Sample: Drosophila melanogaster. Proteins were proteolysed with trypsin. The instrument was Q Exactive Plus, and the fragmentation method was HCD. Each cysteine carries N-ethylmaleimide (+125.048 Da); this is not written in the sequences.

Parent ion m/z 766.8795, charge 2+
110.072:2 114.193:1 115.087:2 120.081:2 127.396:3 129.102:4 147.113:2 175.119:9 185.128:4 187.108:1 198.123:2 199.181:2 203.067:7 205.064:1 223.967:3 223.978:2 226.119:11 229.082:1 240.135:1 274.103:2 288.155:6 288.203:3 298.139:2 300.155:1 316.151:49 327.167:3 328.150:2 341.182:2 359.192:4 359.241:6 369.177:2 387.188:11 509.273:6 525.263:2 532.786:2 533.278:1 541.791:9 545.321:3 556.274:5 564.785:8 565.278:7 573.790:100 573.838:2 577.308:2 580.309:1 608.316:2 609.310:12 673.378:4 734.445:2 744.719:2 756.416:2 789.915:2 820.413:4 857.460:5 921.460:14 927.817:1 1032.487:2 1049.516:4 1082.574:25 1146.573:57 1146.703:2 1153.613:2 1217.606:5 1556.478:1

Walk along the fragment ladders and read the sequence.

From precursor m/z 766.8795 and charge 2+, the neutral mass comes to 1531.744 Da.

y-ion ladder, read starting at the C-terminus, from H2O plus a proton (19.018):
y1 175.119: +156.101 = R
y2 288.203: +113.084 = L/I
y3 359.241: +71.038 = A
y4 545.321: +186.080 = W
y5 673.378: +128.057 = Q
y6 820.413: +147.035 = M(+15.99)
y7 921.460: +101.047 = T
y8 1049.516: +128.056 = Q
y9 1146.573: +97.057 = P
y10 1217.606: +71.033 = A
From the last y ion to the intact peptide (MH+): 315.15 = a gap that this step does not resolve

The b-ion series, read from the N-terminus, with a start of 1.007 (one proton):
b2 203.067: +202.060 = perhaps A + M, or D + S (order unknown)
b3 316.151: +113.084 = L/I
b4 387.188: +71.037 = A

That gives [202.060 Da]LAPQTM[Oxidation]QWALR; these steps do not settle the rest. L is written for L/I.

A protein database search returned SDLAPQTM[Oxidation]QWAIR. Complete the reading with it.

The gap of 202.060 is SD, calculated 202.059.
Its calculated mass is 1531.745 Da, and the precursor gives 1531.744.

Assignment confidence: near certain
Assigned peaks:
mz,ion
175.119,y1
185.128,LA internal
198.123,PQ-CO internal
203.067,b2
226.119,PQ internal
288.155,a3
288.203,y2
298.139,b3-H2O
300.155,DLA internal
316.151,b3
327.167,PQT internal
359.192,a4
359.241,y3
369.177,b4-H2O
387.188,b4
525.263,y8++
541.791,y9-CH4SO++
545.321,y4
564.785,y9-H2O++
565.278,y9-NH3++
573.790,y9++
577.308,y10-CH4SO++
609.310,y10++
673.378,y5
756.416,y6-CH4SO
820.413,y6
857.460,y7-CH4SO
921.460,y7
1032.487,y8-NH3
1049.516,y8
1082.574,y9-CH4SO
1146.573,y9
1153.613,y10-CH4SO
1217.606,y10